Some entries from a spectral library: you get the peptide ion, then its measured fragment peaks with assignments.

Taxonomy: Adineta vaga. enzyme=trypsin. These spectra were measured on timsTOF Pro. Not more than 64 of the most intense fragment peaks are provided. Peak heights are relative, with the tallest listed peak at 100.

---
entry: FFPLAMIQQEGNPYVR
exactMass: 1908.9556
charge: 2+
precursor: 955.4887
peak_list:
- [211.149, 3.4]
- [267.151, 6.0, "a2"]
- [282.181, 4.3, "int(PLA)"]
- [295.144, 3.7, "b2"]
- [312.181, 4.4]
- [392.195, 3.2, "b3"]
- [393.203, 3.9]
- [413.223, 10.1, "int(PLAM)"]
- [429.254, 4.1, "int(LAMI)"]
- [477.286, 2.8, "a4"]
- [499.218, 6.8]
- [505.287, 5.3, "b4"]
- [516.214, 2.6]
- [516.244, 3.7]
- [525.240, 2.9]
- [526.309, 10.9, "int(PLAMI)"]
- [534.305, 43.1, "y4"]
- [547.311, 2.9]
- [548.326, 8.7, "a5"]
- [561.331, 5.5]
- [576.322, 13.7, "b5"]
- [645.290, 2.6]
- [648.346, 5.6, "y5"]
- [648.368, 3.2]
- [654.365, 9.7, "int(PLAMIQ)"]
- [673.375, 3.3]
- [679.366, 8.9, "a6"]
- [687.354, 3.9]
- [689.402, 4.3]
- [703.345, 2.7, "y12 2+"]
- [703.847, 9.4]
- [705.369, 24.5, "y6"]
- [707.359, 27.8, "b6"]
- [731.861, 2.9]
- [782.425, 2.7]
- [792.450, 7.7, "a7"]
- [799.907, 8.8, "y14-NH3 2+"]
- [800.411, 11.0, "y14-NH3 2+ isotope"]
- [801.437, 3.2]
- [808.383, 3.2]
- [808.418, 100.0, "y14 2+"]
- [820.444, 19.1, "b7"]
- [834.411, 19.9, "y7"]
- [844.375, 3.8]
- [864.423, 2.7]
- [881.949, 7.9, "y15 2+"]
- [883.423, 2.8]
- [914.852, 2.6]
- [924.452, 3.4]
- [931.492, 2.7]
- [946.496, 4.1]
- [946.984, 3.1, "precursor-NH3 2+"]
- [947.477, 5.4, "precursor-NH3 2+ isotope"]
- [948.496, 10.3, "b8"]
- [962.464, 27.0, "y8"]
- [1048.564, 2.6, "a9"]
- [1072.519, 2.6, "y9-H2O"]
- [1073.495, 6.4, "y9-NH3"]
- [1076.557, 4.6, "b9"]
- [1090.526, 33.4, "y9"]
- [1142.562, 4.3]
- [1203.612, 17.7, "y10"]
- [1334.652, 9.4, "y11"]
- [1406.697, 5.6]
Probability correct: 0.99

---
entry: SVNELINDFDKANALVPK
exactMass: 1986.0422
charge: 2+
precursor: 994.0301
peak_list:
- [244.095, 17.3]
- [244.145, 9.1]
- [244.166, 100.0, "y2"]
- [321.151, 8.7]
- [343.230, 12.7, "y3"]
- [393.212, 9.0]
- [402.200, 12.6, "a4"]
- [426.201, 9.1]
- [430.191, 59.0, "b4"]
- [457.315, 11.9]
- [466.299, 10.1]
- [470.266, 8.8]
- [515.281, 12.4, "a5"]
- [527.356, 11.8, "y5"]
- [543.277, 56.7, "b5"]
- [597.346, 11.9]
- [597.372, 9.5]
- [607.786, 9.6]
- [638.355, 14.8, "b6-H2O"]
- [639.331, 12.7, "b6-NH3"]
- [641.394, 15.4, "y6"]
- [642.414, 9.7]
- [656.362, 55.8, "b6"]
- [696.371, 8.7]
- [699.868, 9.7]
- [700.855, 9.3]
- [701.372, 12.2]
- [709.832, 8.9]
- [712.468, 12.2]
- [723.350, 10.5]
- [730.859, 10.4, "b13 2+"]
- [757.369, 9.8, "b14-H2O 2+"]
- [761.918, 11.1]
- [766.371, 21.6, "b14 2+"]
- [766.877, 60.5]
- [767.918, 9.2]
- [770.401, 12.7, "b7"]
- [770.925, 11.9, "y14-NH3 2+"]
- [787.390, 9.1]
- [800.404, 13.5]
- [805.350, 19.5]
- [814.406, 10.6, "b15-NH3 2+"]
- [815.409, 11.7]
- [822.922, 15.3, "b15 2+"]
- [823.937, 8.7]
- [826.910, 8.8]
- [840.527, 24.7, "y8"]
- [842.425, 8.8]
- [844.462, 10.9]
- [859.470, 9.8]
- [872.954, 16.9]
- [876.376, 10.7]
- [900.975, 11.0, "y16 2+"]
- [908.981, 9.8]
- [955.989, 9.0]
- [985.512, 22.4, "precursor-NH3 2+"]
- [986.027, 20.7]
- [996.006, 22.5]
- [996.997, 20.8]
- [1102.610, 9.7, "y10"]
- [1103.632, 10.8]
- [1218.549, 10.0]
- [1331.689, 10.5, "y12"]
- [1444.728, 9.0]
Probability correct: 0.99

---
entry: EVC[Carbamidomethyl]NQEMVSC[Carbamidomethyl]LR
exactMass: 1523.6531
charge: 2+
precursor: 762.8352
peak_list:
- [209.093, 4.6]
- [275.080, 5.9, "int(C[Carbamidomethyl]N)"]
- [288.201, 7.6, "y2"]
- [306.143, 15.3]
- [371.139, 14.9, "b3-H2O"]
- [377.182, 8.5]
- [386.112, 8.1]
- [389.151, 11.9, "b3"]
- [395.192, 7.9]
- [403.141, 9.8, "int(C[Carbamidomethyl]NQ)"]
- [448.235, 17.1, "y3"]
- [486.164, 4.6, "b4-NH3"]
- [491.247, 6.0]
- [502.207, 5.1, "int(VC[Carbamidomethyl]NQ)"]
- [503.187, 11.4, "b4"]
- [520.226, 5.7]
- [532.187, 7.8, "int(C[Carbamidomethyl]NQE)"]
- [534.184, 5.3]
- [535.267, 100.0, "y4"]
- [537.266, 11.4]
- [565.263, 17.2]
- [565.764, 25.0]
- [603.280, 7.2]
- [613.240, 15.6, "b5-H2O"]
- [614.235, 13.3]
- [631.255, 11.0, "b5"]
- [632.248, 9.8]
- [634.335, 59.7, "y5"]
- [639.779, 6.3, "y10-H2O 2+"]
- [640.267, 28.0, "y10-NH3 2+"]
- [648.779, 25.8, "y10 2+"]
- [649.289, 51.1]
- [649.813, 5.5]
- [650.305, 5.8]
- [677.330, 9.4]
- [697.839, 11.3]
- [698.335, 20.3]
- [725.260, 8.8]
- [742.283, 17.5, "b6-H2O"]
- [743.280, 20.6, "b6-NH3"]
- [745.276, 5.1]
- [745.818, 7.7]
- [753.832, 4.7, "precursor-H2O 2+"]
- [754.321, 7.0, "precursor-NH3 2+"]
- [755.334, 6.6]
- [760.291, 16.4, "b6"]
- [764.857, 5.8]
- [765.373, 56.9, "y6"]
- [873.325, 5.3, "b7-H2O"]
- [876.407, 8.1, "y7-H2O"]
- [891.340, 8.7, "b7"]
- [894.417, 51.8, "y7"]
- [903.420, 40.6]
- [1006.457, 6.0]
- [1022.478, 24.8, "y8"]
- [1119.493, 7.5, "y9-NH3"]
- [1129.517, 34.7]
- [1130.463, 4.8]
- [1136.524, 18.4, "y9"]
- [1137.497, 4.7]
- [1138.524, 12.5]
- [1200.558, 5.9]
- [1296.552, 11.0, "y10"]
- [1297.607, 7.5]
Probability correct: 0.99